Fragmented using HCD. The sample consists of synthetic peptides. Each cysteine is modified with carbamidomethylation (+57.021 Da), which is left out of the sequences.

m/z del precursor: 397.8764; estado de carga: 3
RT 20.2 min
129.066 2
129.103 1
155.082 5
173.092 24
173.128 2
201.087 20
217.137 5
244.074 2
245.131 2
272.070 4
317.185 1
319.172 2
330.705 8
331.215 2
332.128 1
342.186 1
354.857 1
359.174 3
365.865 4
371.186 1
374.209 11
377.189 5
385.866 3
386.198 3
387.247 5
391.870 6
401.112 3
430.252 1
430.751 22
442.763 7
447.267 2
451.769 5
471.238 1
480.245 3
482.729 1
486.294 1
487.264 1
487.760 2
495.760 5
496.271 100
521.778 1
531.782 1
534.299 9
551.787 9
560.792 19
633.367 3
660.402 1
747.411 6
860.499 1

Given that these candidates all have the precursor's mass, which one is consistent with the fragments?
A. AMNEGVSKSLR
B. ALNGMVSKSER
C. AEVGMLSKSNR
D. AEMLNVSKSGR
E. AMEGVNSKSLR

(D)
b and y ions matched in the spectrum: 1 for A, 1 for B, 3 for C, 13 for D and 4 for E.

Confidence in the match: high, 99%
Ion assignments:
y9(2+) 496.271
a2 173.092
y8(2+) 430.751
b2 201.087
y10(2+) 560.792
y7(2+) 374.209
y10-H2O(2+) 551.787
y5 534.299
y7 747.411
precursor-H2O(3+) 391.870
int(ML-CO) 217.137
int(MLN) 359.174
y6 633.367
y3 319.172
int(ML) 245.131
y4 447.267
y9-NH3(2+) 487.760
y6(2+) 317.185
y8 860.499
b3 332.128
y9-H2O(2+) 487.264